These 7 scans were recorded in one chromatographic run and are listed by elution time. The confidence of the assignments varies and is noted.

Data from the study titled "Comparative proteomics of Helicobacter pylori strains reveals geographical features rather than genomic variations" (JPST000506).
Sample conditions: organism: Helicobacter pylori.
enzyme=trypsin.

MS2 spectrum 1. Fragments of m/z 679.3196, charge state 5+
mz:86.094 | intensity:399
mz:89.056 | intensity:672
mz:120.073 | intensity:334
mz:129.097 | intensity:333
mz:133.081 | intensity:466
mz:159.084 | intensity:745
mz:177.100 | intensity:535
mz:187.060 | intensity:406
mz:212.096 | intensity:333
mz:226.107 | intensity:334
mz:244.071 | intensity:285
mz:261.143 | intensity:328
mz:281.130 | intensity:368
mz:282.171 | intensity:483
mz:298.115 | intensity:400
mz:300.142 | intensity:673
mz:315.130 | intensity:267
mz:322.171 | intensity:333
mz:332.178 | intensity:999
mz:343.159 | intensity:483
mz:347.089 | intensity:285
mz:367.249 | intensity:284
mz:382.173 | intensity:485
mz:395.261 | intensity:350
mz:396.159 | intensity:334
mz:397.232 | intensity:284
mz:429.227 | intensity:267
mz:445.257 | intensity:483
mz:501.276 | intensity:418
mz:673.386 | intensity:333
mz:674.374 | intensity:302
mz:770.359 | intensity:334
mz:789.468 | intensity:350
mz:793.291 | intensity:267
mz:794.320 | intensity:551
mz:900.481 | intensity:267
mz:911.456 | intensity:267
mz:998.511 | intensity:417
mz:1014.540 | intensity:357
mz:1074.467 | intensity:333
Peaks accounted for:
- 261.143: y2 +NK
- 332.178: y3 +A
- 445.257: y4 +I
- 673.386: y6 +EV
- 900.481: y8 +LN
- 1014.540: y9 +N
- 187.060: b2 +GE
- 300.142: b3 +L
- 793.291: b7
- 1074.467: b10 +PLA
- 129.097: y1-H2O
- 770.359: y7-NH3
- 86.094: L/I immonium
Hits:
* GELC[Carbamidomethyl]GEFPLAIWQTGSGTQTNMNLNEVIANK: 60%
Observed mass: 3391.562 Da

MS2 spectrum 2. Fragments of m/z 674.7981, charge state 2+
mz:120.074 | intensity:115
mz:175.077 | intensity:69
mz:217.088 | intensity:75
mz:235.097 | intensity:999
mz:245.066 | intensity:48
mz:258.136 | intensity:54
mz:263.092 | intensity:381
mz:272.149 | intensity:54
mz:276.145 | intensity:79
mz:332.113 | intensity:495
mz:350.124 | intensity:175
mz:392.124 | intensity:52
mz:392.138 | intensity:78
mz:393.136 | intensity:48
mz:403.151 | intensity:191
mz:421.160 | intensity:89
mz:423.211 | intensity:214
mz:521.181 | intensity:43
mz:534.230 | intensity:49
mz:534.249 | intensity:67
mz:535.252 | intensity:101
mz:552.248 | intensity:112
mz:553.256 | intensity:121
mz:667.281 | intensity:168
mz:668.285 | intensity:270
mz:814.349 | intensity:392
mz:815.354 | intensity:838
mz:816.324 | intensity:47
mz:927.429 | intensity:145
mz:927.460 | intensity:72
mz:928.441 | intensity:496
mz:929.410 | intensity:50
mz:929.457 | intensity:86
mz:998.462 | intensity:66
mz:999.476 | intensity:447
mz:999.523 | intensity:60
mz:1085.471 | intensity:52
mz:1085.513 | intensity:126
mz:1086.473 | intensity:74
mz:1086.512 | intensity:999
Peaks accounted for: nothing assigned
Hits: unassigned
Observed mass: 1347.582 Da

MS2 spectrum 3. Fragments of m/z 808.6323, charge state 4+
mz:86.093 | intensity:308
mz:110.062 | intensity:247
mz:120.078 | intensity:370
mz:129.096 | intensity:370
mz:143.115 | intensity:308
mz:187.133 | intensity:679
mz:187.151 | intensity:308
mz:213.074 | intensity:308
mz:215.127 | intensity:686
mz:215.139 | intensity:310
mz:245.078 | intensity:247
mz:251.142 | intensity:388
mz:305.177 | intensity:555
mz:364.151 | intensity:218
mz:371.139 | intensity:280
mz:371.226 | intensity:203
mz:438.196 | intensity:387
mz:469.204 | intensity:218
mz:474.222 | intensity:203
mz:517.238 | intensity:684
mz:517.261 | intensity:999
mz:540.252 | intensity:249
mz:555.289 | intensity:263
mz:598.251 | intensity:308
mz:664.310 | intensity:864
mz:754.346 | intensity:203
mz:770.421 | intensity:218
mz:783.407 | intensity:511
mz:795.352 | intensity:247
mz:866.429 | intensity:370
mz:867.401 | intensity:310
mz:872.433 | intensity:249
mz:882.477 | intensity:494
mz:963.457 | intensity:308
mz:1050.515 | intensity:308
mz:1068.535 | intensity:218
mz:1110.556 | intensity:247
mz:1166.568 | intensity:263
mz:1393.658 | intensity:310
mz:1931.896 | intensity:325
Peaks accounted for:
- 305.177: y3 +GTK
- 517.261: y5 +PD
- 664.310: y6 +F
- 795.352: y7 +M
- 866.429: y8 +A
- 1393.658: y13
- 1110.556: y21(2+)
- 215.139: b2 +TL
- 1931.896: y18-NH3
- 555.289: b10-H2O(2+)
- 1166.568: b11-H2O
- 187.151: a2
- 120.078: F immonium
Hits:
* TLLKPNDVMDGVASM[Oxidation]IHEVGIEAMFPDGTK: 55%
* TLLKPNDVM[Oxidation]DGVASMIHEVGIEAMFPDGTK: 35%
Protein: Urease subunit alpha (ureA, Q93NH9)
Observed mass: 3230.500 Da

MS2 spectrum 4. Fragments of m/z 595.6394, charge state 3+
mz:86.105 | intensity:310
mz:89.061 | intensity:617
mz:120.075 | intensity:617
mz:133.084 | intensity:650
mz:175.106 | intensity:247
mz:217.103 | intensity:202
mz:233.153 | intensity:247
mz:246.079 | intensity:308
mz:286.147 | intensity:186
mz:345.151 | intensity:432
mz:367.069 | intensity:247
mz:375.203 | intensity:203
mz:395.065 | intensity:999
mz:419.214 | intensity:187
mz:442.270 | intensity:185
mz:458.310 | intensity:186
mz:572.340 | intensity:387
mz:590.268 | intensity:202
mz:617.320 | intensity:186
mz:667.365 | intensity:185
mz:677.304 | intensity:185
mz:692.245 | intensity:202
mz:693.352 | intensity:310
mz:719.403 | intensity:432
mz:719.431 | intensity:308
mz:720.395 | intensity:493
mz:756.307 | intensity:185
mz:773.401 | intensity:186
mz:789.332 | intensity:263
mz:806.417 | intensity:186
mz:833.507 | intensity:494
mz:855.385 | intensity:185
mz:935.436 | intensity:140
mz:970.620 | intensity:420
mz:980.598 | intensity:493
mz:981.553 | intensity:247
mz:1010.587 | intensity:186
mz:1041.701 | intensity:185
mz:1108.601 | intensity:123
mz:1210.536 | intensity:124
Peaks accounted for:
- 458.310: y4
- 572.340: y5 +N
- 719.431: y6 +F
- 720.395: y12(2+)
- 345.151: b3 +MNV
- 677.304: b6 +ANF
- 935.436: b8-NH3
Hits:
* MNVANFQFLFNLGLR via the M+1 peak: 55%
* MNVANFQFLFDLGLR: 25%
* VNMANFQFLFNLGLR via the M+1 peak: 10%
Observed mass: 1783.896 Da (M+1 peak)

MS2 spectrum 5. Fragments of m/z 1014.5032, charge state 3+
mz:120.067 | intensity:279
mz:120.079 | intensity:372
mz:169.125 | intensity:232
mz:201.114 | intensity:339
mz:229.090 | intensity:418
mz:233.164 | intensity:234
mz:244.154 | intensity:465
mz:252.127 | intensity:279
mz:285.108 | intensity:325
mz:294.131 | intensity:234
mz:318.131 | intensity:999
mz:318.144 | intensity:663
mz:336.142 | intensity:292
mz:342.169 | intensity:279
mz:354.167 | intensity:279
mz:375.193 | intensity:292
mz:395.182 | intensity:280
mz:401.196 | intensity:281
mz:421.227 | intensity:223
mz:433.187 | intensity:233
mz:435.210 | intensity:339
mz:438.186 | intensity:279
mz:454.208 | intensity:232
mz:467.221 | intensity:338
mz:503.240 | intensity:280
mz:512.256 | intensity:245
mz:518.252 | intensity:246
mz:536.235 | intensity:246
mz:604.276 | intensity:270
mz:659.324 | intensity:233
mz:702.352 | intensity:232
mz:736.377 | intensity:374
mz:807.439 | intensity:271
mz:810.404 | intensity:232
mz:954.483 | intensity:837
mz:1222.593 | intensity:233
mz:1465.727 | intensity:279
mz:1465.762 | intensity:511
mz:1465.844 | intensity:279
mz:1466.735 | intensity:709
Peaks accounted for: nothing assigned
Hits: unidentified
Observed mass: 3040.488 Da

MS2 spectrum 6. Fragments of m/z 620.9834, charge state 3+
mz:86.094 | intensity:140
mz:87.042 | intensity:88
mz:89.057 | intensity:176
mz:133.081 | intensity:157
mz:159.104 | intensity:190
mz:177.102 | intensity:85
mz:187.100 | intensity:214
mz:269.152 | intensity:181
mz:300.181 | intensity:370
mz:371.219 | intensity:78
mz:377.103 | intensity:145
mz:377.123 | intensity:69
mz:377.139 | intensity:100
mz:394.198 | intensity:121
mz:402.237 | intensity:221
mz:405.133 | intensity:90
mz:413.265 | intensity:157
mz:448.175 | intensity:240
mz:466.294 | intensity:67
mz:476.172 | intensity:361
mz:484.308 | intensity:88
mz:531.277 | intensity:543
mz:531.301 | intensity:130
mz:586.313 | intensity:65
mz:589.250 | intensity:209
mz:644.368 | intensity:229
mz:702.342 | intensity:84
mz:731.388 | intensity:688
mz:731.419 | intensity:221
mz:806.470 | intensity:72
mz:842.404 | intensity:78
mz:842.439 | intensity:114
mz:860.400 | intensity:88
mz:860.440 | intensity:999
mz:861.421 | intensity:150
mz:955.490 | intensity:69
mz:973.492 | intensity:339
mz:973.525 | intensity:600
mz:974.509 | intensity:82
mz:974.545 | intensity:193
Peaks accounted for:
- 860.440: b7
- 973.525: b8 +I
- 842.439: b7-H2O
- 86.094: L/I immonium
Hits:
* FQPLNIFIQGNSPETR: 60%
* NPLLFSTDLGADLAANTK: 10%
Observed mass: 1859.928 Da

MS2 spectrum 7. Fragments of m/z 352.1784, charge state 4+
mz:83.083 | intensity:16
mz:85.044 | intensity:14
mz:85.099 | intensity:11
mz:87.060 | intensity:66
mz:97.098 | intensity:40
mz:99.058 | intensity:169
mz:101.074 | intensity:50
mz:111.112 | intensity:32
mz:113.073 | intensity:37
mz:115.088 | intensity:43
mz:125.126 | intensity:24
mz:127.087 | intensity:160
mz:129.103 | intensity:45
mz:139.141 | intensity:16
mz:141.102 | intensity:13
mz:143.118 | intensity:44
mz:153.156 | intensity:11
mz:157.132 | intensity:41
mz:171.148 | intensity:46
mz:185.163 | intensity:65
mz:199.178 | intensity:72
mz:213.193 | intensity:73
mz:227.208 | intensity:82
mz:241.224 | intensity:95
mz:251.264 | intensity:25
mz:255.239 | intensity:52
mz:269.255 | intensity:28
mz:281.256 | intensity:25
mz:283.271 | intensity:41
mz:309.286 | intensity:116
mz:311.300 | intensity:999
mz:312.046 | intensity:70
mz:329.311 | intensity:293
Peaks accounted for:
- 129.103: y1-H2O
- 101.074: Q immonium
Hits:
* RYVDSYFSQIK: 60%
Observed mass: 1404.684 Da